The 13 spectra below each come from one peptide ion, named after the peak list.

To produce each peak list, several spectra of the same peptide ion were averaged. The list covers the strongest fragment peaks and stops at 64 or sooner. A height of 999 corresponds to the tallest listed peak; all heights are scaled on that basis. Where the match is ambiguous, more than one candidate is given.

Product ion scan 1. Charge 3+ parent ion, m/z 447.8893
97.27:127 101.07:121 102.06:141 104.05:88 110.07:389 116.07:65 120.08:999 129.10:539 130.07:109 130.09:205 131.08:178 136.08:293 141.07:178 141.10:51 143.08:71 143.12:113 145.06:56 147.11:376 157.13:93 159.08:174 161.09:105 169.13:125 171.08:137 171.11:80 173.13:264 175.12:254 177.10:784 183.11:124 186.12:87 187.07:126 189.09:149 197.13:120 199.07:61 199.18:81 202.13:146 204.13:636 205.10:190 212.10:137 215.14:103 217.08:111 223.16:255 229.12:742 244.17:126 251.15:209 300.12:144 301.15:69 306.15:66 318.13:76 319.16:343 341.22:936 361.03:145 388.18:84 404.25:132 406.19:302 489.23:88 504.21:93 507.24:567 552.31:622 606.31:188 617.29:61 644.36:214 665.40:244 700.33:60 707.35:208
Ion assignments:
147.11: y1 +K
204.13: y2 +G
319.16: y3 +N[+0.9840]
406.19: y4 +S
507.24: y5 +T
606.31: y6 +V
707.35: y7 +T
205.10: b2 +GF
306.15: b3 +T
129.10: y1-H2O
130.09: y1-NH3
186.12: y2-H2O
301.15: y3-H2O
388.18: y4-H2O
489.23: y5-H2O
504.21: b5-H2O
617.29: b6-H2O
177.10: a2
300.12: internal TSE-H2O
318.13: internal TSE
102.06: Imm-E
120.08: Imm-F
Plausible peptides:
  GFTSEITVTSN[+0.9840]GK (confidence 99%)
Formula: C57H92N14O23
Backbone bonds with an ion: 9 of 12
From protein: Phosphocarrier protein HPr (ptsH, P0AA04)
Taxon: Escherichia coli
Stretches of unproven order: G1-F2, S4-I6

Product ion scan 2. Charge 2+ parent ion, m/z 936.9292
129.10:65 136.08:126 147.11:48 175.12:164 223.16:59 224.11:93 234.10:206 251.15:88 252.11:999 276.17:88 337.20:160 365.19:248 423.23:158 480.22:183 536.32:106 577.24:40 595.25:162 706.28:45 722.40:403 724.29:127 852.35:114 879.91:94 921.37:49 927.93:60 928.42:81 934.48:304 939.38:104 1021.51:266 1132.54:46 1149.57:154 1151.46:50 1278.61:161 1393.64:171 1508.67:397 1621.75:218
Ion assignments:
175.12: y1 +R
276.17: y2 +T
423.23: y3 +F
536.32: y4 +L
722.40: y5 +W
934.48: y7 +PD
1021.51: y8 +S
1149.57: y9 +Q
1278.61: y10 +E
1393.64: y11 +D
1508.67: y12 +D
1621.75: y13 +L
879.91: y14 2+ +H
252.11: b3 +GGH
365.19: b4 +L
480.22: b5 +D
595.25: b6 +D
724.29: b7 +E
852.35: b8 +Q
939.38: b9 +S
1151.46: b11 +PD
1132.54: y9-NH3
234.10: b3-H2O
577.24: b6-H2O
706.28: b7-H2O
921.37: b9-H2O
224.11: a3
337.20: a4
927.93: parent-H2O 2+
928.42: parent-NH3 2+
223.16: internal HL-CO
251.15: internal HL
Plausible peptides:
  GGHLDDEQSPDWLFTR (confidence 99%)
Formula: C82H117N23O28
Backbone bonds with an ion: 13 of 15
From protein: Hydroxymethylpyrimidine/phosphomethylpyrimidine kinase (thiD, P76422)
Taxon: Escherichia coli
Stretches of unproven order: P10-D11

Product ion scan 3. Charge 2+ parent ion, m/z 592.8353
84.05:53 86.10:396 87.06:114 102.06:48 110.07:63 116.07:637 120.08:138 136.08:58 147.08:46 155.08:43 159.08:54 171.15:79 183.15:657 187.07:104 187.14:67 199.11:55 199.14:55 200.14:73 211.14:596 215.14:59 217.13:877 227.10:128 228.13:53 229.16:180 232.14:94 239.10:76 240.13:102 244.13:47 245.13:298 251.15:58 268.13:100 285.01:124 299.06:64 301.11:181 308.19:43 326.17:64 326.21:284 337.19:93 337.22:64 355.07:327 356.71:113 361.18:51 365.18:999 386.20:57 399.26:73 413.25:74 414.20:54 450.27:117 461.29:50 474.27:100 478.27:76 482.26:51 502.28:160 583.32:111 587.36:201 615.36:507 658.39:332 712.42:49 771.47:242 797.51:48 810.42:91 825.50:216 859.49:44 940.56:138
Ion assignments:
232.14: y2 +GR
361.18: y3 +E
474.27: y4 +L
658.39: y6 +AL
771.47: y7 +L
187.07: b2 +GE
301.11: b3 +N
414.20: b4 +L
159.08: a2
386.20: a4
84.05: Imm-E-H2O
86.10: Imm-L/I
87.06: Imm-N
102.06: Imm-E
Plausible peptides:
  GENLLALLEGR (confidence 99%)
Formula: C51H89N15O17
Backbone bonds with an ion: 7 of 10
From protein: Small ribosomal subunit protein uS4 (rpsD, P0A7V8)
Taxon: Escherichia coli
Stretches of unproven order: G1-E2, A6-L7, G10-R11

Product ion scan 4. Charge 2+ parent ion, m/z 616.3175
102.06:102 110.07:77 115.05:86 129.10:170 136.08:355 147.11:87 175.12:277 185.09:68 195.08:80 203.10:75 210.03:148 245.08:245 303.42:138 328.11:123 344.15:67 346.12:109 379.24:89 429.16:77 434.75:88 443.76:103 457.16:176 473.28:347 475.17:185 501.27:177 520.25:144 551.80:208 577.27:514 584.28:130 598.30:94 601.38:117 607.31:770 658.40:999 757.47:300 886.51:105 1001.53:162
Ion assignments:
175.12: y1 +R
473.28: y4 +GQI
601.38: y5 +K
658.40: y6 +G
757.47: y7 +V
379.24: y7 2+
886.51: y8 +E
443.76: y8 2+
1001.53: y9 +D
501.27: y9 2+
551.80: y10 2+ +T
346.12: b3 +ETD
475.17: b4 +E
434.75: y8-H2O 2+
328.11: b3-H2O
457.16: b4-H2O
102.06: a1
203.10: a2
607.31: parent-H2O 2+
245.08: internal DE
344.15: internal DEV
Plausible peptides:
  ETDEVGKGQIR (confidence 99%)
Formula: C50H86N16O20
Backbone bonds with an ion: 8 of 10
From protein: Protein SopA (sopA, P62556)
Taxon: Escherichia coli
Stretches of unproven order: G8-I10

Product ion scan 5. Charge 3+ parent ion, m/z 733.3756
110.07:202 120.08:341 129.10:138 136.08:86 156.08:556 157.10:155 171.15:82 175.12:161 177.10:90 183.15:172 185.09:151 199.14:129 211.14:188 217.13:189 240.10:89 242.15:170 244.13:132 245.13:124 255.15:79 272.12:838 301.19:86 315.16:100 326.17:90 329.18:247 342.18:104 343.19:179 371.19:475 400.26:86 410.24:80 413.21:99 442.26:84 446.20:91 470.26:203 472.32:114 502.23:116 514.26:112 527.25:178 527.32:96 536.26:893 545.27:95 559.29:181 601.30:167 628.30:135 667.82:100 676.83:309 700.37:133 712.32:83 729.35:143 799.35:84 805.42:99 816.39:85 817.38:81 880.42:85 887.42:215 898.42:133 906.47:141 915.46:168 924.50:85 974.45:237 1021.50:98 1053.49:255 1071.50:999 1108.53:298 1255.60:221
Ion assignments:
156.08: y1 +H
255.15: y2 +V
342.18: y3 +S
413.21: y4 +A
514.26: y5 +T
628.30: y6 +N
729.35: y7 +T
887.42: y9 +GT
974.45: y10 +S
1071.50: y11 +P
536.26: y11 2+
272.12: b3 +GDV
371.19: b4 +V
470.26: b5 +V
601.30: b6 +M
700.37: b7 +V
915.46: b10 +SGA
1053.49: y11-H2O
527.25: y11-H2O 2+
244.13: a3
343.19: a4
442.26: a5
157.10: internal PS-CO
171.15: internal VV-CO
185.09: internal PS
199.14: internal VV
242.15: internal GAL
315.16: internal VSGA
329.18: internal SGAL
110.07: Imm-H
Plausible peptides:
  GDVVVMVSGALVPSGTTNTASVH (confidence 99%)
Formula: C93H156N26O33S
Backbone bonds with an ion: 16 of 22
From protein: Pyruvate kinase I (pykF, P0AD61)
Taxon: Escherichia coli
Stretches of unproven order: G1-V3, S8-A10, L11-V12, G15-T16

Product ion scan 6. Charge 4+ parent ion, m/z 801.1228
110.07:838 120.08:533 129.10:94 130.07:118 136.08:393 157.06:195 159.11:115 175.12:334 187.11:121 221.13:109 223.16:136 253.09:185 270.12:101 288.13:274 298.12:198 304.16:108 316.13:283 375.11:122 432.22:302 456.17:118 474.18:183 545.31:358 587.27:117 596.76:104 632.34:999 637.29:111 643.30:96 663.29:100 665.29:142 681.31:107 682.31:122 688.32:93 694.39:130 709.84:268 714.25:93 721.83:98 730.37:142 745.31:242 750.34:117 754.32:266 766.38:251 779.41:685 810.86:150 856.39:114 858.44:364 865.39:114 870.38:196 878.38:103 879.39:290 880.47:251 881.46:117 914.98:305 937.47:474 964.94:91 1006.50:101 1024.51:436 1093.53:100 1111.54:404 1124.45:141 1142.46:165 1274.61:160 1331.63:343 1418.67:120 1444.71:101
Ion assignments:
175.12: y1 +R
304.16: y2 +E
432.22: y3 +Q
545.31: y4 +L
632.34: y5 +S
779.41: y6 +F
937.47: y8 +GT
1024.51: y9 +S
1111.54: y10 +S
1274.61: y11 +Y
1331.63: y12 +G
1444.71: y13 +I
316.13: b2 +EW
681.31: b5 +LHD
1142.46: b9
754.32: b12 2+ +LHD
810.86: b13 2+ +I
879.39: b14 2+ +H
643.30: b16 3+ +IG
1006.50: y9-H2O
1093.53: y10-H2O
298.12: b2-H2O
663.29: b5-H2O
878.38: b7-H2O
1124.45: b9-H2O
745.31: b12-H2O 2+
870.38: b14-H2O 2+
288.13: a2
253.09: internal HD
110.07: Imm-H
120.08: Imm-F
136.08: Imm-Y
Plausible peptides:
  EWLHDSQMDLHDIHIGYSSGTFSLQER (confidence 99%)
Formula: C140H205N39O46S
Backbone bonds with an ion: 17 of 26
Stretches of unproven order: E1-W2, L3-D5, S6-D9, L10-D12, G20-T21

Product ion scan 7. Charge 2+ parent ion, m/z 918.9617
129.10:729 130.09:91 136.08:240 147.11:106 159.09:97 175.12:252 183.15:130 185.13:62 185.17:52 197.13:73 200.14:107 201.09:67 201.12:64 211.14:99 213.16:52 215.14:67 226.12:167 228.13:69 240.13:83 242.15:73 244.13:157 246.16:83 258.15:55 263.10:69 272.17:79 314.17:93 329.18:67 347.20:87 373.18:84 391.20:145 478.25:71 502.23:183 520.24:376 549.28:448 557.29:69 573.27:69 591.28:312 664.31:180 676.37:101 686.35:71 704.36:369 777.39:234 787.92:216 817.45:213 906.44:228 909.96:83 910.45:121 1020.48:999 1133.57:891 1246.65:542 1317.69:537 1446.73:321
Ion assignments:
175.12: y1 +R
246.16: y2 +A
347.20: y3 +T
478.25: y4 +M
549.28: y5 +A
664.31: y6 +D
777.39: y7 +L
906.44: y8 +E
1020.48: y9 +N
1133.57: y10 +I
1246.65: y11 +L
1317.69: y12 +A
1446.73: y13 +E
787.92: y14 2+ +K
263.10: b2 +FD
391.20: b3 +K
520.24: b4 +E
591.28: b5 +A
704.36: b6 +L
817.45: b7 +I
373.18: b3-H2O
502.23: b4-H2O
573.27: b5-H2O
686.35: b6-H2O
676.37: a6
909.96: parent-H2O 2+
910.45: parent-NH3 2+
185.13: internal AL
200.14: internal IN-CO
201.09: internal EA
228.13: internal IN
240.13: internal KE-H2O
244.13: internal DK
258.15: internal KE
314.17: internal EAL
329.18: internal KEA
Plausible peptides:
  FDKEALINELDAMTAR (confidence 99%)
Formula: C79H129N21O27S
Backbone bonds with an ion: 14 of 15
From protein: Putative dehydratase subunit YjiM (yjiM, P39384)
Taxon: Escherichia coli
Stretches of unproven order: F1-D2

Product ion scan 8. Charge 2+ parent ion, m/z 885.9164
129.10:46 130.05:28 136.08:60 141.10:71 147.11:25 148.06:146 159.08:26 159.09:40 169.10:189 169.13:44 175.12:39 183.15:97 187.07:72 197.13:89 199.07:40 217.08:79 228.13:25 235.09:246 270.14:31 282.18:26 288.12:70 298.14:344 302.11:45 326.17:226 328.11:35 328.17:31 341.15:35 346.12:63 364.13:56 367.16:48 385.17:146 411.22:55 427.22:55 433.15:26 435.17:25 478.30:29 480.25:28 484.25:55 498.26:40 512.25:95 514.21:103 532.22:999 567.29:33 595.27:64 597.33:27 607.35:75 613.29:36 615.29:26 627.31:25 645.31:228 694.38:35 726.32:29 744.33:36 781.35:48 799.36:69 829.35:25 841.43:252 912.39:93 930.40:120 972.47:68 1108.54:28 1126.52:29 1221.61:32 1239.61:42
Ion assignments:
148.06: y1 +E
235.09: y2 +S
364.13: y3 +E
435.17: y4 +A
532.22: y5 +P
645.31: y6 +L
841.43: y8 +PV
972.47: y9 +M
187.07: b2 +GE
288.12: b3 +T
385.17: b4 +P
498.26: b5 +I
799.36: b7 +DW
930.40: b8 +M
1126.52: b10 +PV
1239.61: b11 +L
130.05: y1-H2O
217.08: y2-H2O
346.12: y3-H2O
514.21: y5-H2O
367.16: b4-H2O
480.25: b5-H2O
595.27: b6-H2O
781.35: b7-H2O
912.39: b8-H2O
1221.61: b11-H2O
159.08: a2
141.10: internal PA-CO
169.10: internal PA
169.13: internal PV-CO
197.13: internal PV
282.18: internal LPA
298.14: internal PAE
302.11: internal DW
326.17: internal PID
328.17: internal MPV
411.22: internal LPAE
427.22: internal TPID
433.15: internal DWM
478.30: internal PVLPA
512.25: internal PIDW
607.35: internal PVLPAE
159.09: Imm-W
Plausible peptides:
  GETPIDWMPVLPAESE (confidence 99%)
Formula: C79H119N17O27S
Backbone bonds with an ion: 12 of 15
From protein: Uracil-DNA glycosylase (ung, P12295)
Taxon: Escherichia coli
Stretches of unproven order: G1-E2, D6-W7, P9-V10

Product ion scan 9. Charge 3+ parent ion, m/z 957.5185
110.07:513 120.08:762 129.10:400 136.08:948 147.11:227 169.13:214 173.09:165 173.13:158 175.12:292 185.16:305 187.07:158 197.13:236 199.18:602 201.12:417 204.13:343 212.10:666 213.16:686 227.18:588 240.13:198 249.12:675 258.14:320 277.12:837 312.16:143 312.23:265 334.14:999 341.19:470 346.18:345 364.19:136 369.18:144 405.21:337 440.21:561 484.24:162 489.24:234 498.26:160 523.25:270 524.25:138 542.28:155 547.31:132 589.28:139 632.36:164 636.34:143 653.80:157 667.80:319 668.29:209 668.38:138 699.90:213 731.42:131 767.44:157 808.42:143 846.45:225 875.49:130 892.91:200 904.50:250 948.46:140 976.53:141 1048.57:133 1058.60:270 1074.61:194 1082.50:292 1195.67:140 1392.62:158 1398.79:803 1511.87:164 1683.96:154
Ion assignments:
147.11: y1 +K
204.13: y2 +G
341.19: y3 +H
668.38: y6 +DLV
767.44: y7 +V
904.50: y8 +H
1074.61: y10 +GL
1398.79: y13 +PVQ
699.90: y13 2+
1511.87: y14 +L
1683.96: y16 +TA
277.12: b2 +FE
334.14: b3 +G
129.10: y1-H2O
249.12: a2
240.13: internal GVT-H2O
258.14: internal GVT
440.21: internal PNLD
632.36: internal PVQGLH
110.07: Imm-H
120.08: Imm-F
Plausible peptides:
  FEGVTPNLDTITALPVQGLHVDLVHGK (confidence 90%)
Formula: C130H208N34O39
Backbone bonds with an ion: 12 of 26
From protein: 5-methyltetrahydropteroyltriglutamate--homocysteine methyltransferase (metE, P25665)
Taxon: Escherichia coli
Stretches of unproven order: F1-E2, V4-I11, T12-A13, P15-Q17, G18-L19, D22-V24

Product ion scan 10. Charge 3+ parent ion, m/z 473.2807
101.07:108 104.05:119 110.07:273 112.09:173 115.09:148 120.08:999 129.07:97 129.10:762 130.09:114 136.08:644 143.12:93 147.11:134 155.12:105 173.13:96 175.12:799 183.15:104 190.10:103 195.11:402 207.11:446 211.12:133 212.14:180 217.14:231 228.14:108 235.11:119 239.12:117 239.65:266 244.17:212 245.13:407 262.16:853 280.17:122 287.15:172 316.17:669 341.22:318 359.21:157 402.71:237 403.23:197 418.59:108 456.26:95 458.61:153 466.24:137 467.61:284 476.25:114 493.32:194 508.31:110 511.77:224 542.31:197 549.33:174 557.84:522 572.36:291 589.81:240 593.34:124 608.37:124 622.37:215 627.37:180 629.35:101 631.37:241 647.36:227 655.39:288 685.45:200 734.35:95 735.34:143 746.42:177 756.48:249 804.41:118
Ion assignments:
175.12: y1 +R
403.23: y3 +VE
280.17: y4 2+ +R
493.32: y8 2+
647.36: b5
746.42: b6 +V
508.31: b8 2+ +LR
622.37: b10 2+ +VE
542.31: y4-NH3
655.39: y5-NH3
627.37: y10-NH3 2+
287.15: b2-NH3
629.35: b5-H2O
549.33: b9-NH3 2+
467.61: parent-NH3 3+
112.09: Imm-R-NH3
120.08: Imm-F
Plausible peptides:
  FRELTVLRVER (confidence 99%)
Formula: C63H108N20O17
Backbone bonds with an ion: 6 of 10
From protein: NADPH-dependent ferric-chelate reductase (yqjH, Q46871)
Taxon: Escherichia coli
Stretches of unproven order: F1-E3, L4-T5, V9-E10

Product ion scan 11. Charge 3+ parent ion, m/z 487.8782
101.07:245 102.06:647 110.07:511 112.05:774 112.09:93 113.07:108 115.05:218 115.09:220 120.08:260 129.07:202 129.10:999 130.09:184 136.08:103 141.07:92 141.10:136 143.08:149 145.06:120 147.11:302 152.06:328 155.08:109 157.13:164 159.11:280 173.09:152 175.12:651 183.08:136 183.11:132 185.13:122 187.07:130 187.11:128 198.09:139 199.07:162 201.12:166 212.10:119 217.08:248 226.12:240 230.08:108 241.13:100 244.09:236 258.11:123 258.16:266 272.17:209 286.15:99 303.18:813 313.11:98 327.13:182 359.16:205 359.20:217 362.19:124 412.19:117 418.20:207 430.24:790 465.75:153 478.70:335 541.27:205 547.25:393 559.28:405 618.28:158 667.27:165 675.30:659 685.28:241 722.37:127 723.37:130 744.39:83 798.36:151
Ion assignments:
175.12: y1 +R
303.18: y2 +Q
418.20: y3 +D
547.25: y4 +E
618.28: y5 +A
675.30: y6 +G
115.05: b2 +GG
244.09: b3 +E
286.15: y2-NH3
313.11: b4-H2O
412.19: b5-H2O
258.11: internal GAE
101.07: Imm-Q
102.06: Imm-E
112.09: Imm-R-NH3
Plausible peptides:
  GGESVNDQGAEDQR (confidence 99%)
Formula: C55H88N20O27
Backbone bonds with an ion: 8 of 13
From protein: Chaperone protein ClpB (clpB, P63284)
Taxon: Escherichia coli
Stretches of unproven order: S4-Q8

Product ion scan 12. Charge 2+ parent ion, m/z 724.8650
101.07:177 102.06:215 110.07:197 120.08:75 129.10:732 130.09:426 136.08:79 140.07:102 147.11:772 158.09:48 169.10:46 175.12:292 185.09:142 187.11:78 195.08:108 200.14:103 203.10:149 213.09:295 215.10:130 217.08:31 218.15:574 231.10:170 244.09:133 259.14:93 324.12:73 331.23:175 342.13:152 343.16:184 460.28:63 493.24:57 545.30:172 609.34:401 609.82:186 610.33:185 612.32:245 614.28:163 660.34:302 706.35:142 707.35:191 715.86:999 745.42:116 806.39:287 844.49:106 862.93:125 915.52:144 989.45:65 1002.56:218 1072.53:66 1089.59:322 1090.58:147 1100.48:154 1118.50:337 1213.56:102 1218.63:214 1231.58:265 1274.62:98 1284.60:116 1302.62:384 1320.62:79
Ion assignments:
147.11: y1 +K
218.15: y2 +A
331.23: y3 +L
460.28: y4 +E
745.42: y6 +RE
844.49: y7 +V
915.52: y8 +A
1002.56: y9 +S
1089.59: y10 +S
545.30: y10 2+
1218.63: y11 +E
609.82: y11 2+
660.34: y12 2+ +T
231.10: b2 +ET
989.45: b9
1118.50: b10 +E
1231.58: b11 +L
1302.62: b12 +A
129.10: y1-H2O
130.09: y1-NH3
200.14: y2-H2O
213.09: b2-H2O
342.13: b3-H2O
1100.48: b10-H2O
1213.56: b11-H2O
1284.60: b12-H2O
102.06: a1
203.10: a2
1274.62: a12
715.86: parent-H2O 2+
217.08: internal ES
610.33: y11 2+ M+1
1090.58: y10 M+1
Plausible peptides:
  ETESSAVREELAK (confidence 99%)
Formula: C59H101N17O25
Backbone bonds with an ion: 11 of 12
From protein: UvrABC system protein A (uvrA, P0A698)
Taxon: Escherichia coli
Stretches of unproven order: R8-E9

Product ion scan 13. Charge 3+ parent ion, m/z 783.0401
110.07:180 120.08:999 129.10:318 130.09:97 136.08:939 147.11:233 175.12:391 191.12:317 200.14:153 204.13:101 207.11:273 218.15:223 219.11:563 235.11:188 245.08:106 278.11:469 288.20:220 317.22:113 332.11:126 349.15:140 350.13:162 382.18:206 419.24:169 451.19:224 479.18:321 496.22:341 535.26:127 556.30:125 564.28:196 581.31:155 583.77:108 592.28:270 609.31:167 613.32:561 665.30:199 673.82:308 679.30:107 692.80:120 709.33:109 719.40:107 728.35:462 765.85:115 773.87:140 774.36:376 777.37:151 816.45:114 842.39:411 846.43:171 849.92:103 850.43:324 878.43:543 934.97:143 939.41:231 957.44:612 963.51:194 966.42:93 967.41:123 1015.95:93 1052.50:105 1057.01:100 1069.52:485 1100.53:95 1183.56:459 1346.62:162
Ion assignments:
147.11: y1 +K
218.15: y2 +A
317.22: y3 +V
719.40: y7
850.43: y8 +M
963.51: y9 +I
849.92: y16 2+
878.43: y17 2+ +G
934.97: y18 2+ +I
1057.01: y20 2+ +DE
1100.53: y21 2+ +S
235.11: b2 +FS
350.13: b3 +D
479.18: b4 +E
692.80: b13 2+
1015.95: b19 2+
129.10: y1-H2O
130.09: y1-NH3
200.14: y2-H2O
846.43: y17-CH4SO 2+
207.11: a2
777.37: parent-NH3 3+
332.11: internal SDE
110.07: Imm-H
120.08: Imm-F
Plausible peptides:
  FSDEIGGHLM[+15.9949]SGHIMTTAEVAK (confidence 99%)
Formula: C100H159N27O34S2
Backbone bonds with an ion: 12 of 21
From protein: Riboflavin synthase (ribC, P0AFU8)
Taxon: Escherichia coli
Stretches of unproven order: G7-H13, T16-E19

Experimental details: The biological source of the sample is Escherichia coli. The spectra were recorded with HCD fragmentation.